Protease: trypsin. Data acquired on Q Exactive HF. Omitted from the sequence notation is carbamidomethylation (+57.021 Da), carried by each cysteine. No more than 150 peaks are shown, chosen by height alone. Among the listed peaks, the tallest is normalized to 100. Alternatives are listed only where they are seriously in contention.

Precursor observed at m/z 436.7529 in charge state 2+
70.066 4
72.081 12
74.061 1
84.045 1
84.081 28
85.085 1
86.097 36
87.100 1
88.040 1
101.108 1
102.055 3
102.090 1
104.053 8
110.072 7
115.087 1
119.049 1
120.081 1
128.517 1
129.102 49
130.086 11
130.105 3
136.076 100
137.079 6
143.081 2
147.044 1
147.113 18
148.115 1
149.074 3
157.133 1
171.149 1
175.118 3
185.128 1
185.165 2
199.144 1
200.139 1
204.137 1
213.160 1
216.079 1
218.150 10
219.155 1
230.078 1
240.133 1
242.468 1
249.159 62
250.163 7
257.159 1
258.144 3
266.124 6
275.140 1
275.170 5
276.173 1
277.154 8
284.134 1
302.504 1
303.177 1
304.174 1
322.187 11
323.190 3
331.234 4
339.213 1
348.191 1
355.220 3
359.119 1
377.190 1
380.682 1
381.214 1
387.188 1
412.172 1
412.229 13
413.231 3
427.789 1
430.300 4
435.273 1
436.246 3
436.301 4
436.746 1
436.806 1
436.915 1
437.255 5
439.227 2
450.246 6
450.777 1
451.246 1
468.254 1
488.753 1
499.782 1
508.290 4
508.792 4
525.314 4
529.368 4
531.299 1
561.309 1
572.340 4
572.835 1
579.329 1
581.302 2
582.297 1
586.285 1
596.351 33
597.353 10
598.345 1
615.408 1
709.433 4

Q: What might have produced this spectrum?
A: YIALHQK
Assignment confidence: secure, 99%
Next best: n/a

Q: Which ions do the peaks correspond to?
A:
imm. Q-NH3: 84.045
imm. K-NH3: 84.081
imm. K-NH3 isotope: 85.085
imm. L/I: 86.097
imm. L/I isotope: 87.100
imm. K: 101.108
imm. H: 110.072
y1-H2O: 129.102
y1-NH3: 130.086
y1-H2O isotope: 130.105
imm. Y: 136.076
imm. Y isotope: 137.079
y1: 147.113
y1 isotope: 148.115
internal IA-CO: 157.133
internal IA: 185.128
a2: 249.159
a2 isotope: 250.163
y2-H2O: 257.159
y2-NH3: 258.144
internal HQ: 266.124
y2: 275.170
y2 isotope: 276.173
b2: 277.154
internal ALH: 322.187
internal ALH isotope: 323.190
b3: 348.191
y6++: 355.220
y3: 412.229
y3 isotope: 413.231
internal IALH: 435.273
internal ALHQ: 450.246
internal ALHQ isotope: 451.246
y4-NH3: 508.290
y4: 525.314
y5-NH3: 579.329
y5: 596.351
y5 isotope: 597.353
y6: 709.433

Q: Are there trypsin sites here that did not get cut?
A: No.

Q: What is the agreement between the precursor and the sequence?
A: By calculation the m/z is 436.7531, which means an error of -0.4 ppm.

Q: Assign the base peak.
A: The annotation at m/z 136.076 is imm. Y, which stands for the immonium ion of tyrosine.